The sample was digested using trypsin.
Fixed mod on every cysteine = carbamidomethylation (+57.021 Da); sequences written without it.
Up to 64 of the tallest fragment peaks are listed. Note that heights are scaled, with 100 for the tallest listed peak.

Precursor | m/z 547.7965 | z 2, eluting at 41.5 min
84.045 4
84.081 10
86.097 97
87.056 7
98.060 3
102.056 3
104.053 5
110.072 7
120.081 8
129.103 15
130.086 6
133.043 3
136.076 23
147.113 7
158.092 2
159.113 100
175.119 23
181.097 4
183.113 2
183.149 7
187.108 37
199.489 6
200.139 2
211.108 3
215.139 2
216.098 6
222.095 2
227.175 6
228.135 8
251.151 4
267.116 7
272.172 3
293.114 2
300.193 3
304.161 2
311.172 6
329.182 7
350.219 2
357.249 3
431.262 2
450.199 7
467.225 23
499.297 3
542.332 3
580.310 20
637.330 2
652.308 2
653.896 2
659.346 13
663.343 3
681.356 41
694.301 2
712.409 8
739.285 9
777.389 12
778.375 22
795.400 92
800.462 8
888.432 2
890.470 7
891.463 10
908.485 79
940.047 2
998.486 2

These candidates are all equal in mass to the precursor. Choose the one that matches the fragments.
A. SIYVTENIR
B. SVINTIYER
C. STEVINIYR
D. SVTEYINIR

B, i.e. SVINTIYER. Matched b and y ions by option: 1 for A, 9 for B, 1 for C and 3 for D.

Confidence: 0.99
Fragment annotation: 175.12 is y1, 304.16 is y2, 467.23 is y3, 580.31 is y4, 681.36 is y5, 795.40 is y6, 908.49 is y7, 187.11 is b2, 300.19 is b3, 158.09 is y1-17, 450.20 is y3-17, 663.34 is y5-18, 777.39 is y6-18, 778.38 is y6-17, 890.47 is y7-18, 891.46 is y7-17, 159.11 is a2, 200.14 is internal IN-28, 215.14 is internal TI, 216.10 is internal NT, 228.14 is internal IN, 293.11 is internal YE, 311.17 is internal INT-18, 329.18 is internal INT, 84.05 is immonium E-18, 86.10 is immonium L/I, 87.06 is immonium N, 102.06 is immonium E, 136.08 is immonium Y